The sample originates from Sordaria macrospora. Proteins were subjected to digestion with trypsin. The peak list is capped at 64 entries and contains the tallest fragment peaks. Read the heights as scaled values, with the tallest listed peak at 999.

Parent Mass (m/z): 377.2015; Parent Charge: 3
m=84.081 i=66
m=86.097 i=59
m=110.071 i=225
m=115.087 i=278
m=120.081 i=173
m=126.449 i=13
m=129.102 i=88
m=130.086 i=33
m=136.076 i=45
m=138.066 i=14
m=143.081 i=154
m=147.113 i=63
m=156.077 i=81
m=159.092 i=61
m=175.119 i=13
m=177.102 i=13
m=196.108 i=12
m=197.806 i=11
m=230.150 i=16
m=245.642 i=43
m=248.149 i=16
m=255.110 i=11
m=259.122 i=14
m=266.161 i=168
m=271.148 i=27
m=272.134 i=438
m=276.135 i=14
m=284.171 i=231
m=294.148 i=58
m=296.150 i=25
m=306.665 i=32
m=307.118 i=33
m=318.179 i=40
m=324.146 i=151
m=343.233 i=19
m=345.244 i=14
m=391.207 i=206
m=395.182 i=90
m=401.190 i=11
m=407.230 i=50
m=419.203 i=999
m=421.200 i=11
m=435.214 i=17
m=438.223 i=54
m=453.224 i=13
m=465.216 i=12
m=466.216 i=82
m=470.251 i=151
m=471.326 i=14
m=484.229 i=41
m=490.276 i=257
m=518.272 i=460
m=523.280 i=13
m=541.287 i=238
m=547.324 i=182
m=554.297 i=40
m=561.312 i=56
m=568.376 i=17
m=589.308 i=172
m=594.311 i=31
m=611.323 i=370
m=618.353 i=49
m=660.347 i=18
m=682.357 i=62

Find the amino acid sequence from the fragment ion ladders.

Taking the precursor at m/z 377.2015 with its charge of 3+, we get a neutral mass of 1128.583 Da.

Beginning at water plus a proton (19.018), read the y ions from the C-terminus:
y1 147.113: +128.095 = K
y2 284.171: +137.058 = H
y3 470.251: +186.080 = W
y4 541.287: +71.036 = A
Step from the last y ion to MH+: 588.30 = unidentified residues

For the b series, read from the N-terminus and start from a proton (1.007):
b2 272.134: +271.127 = maybe D + R; order not shown
b3 419.203: +147.069 = F
b4 518.272: +99.069 = V
b5 589.308: +71.036 = A
b6 660.347: +71.039 = A
MH+ minus water minus the last b ion: 451.23 = unidentified residues

What the steps support is <gap 271.127>FVAAWHK; they leave the rest open.

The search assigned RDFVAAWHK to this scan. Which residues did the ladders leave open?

- RD: calculated 271.128, observed 271.127
Its calculated mass is 1128.583 Da, and the precursor gives 1128.583.

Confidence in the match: 0.99
Interpreted peaks: 84.081 (imm. K-NH3), 110.071 (imm. H), 115.087 (AA-CO internal), 120.081 (imm. F), 129.102 (y1-H2O+), 130.086 (y1-NH3+), 143.081 (AA internal), 147.113 (y1+), 159.092 (imm. W), 255.110 (b2-NH3+), 266.161 (y2-H2O+), 271.148 (y4++), 272.134 (b2+), 284.171 (y2+), 296.150 (WH-CO internal), 306.665 (y5++), 318.179 (FVA internal), 324.146 (WH internal), 391.207 (a3+), 395.182 (AWH internal), 401.190 (b3-H2O+), 419.203 (b3+), 453.224 (y3-NH3+), 466.216 (AAWH internal), 470.251 (y3+), 490.276 (a4+), 518.272 (b4+), 523.280 (y4-H2O+), 541.287 (y4+), 561.312 (a5+), 589.308 (b5+), 660.347 (b6+)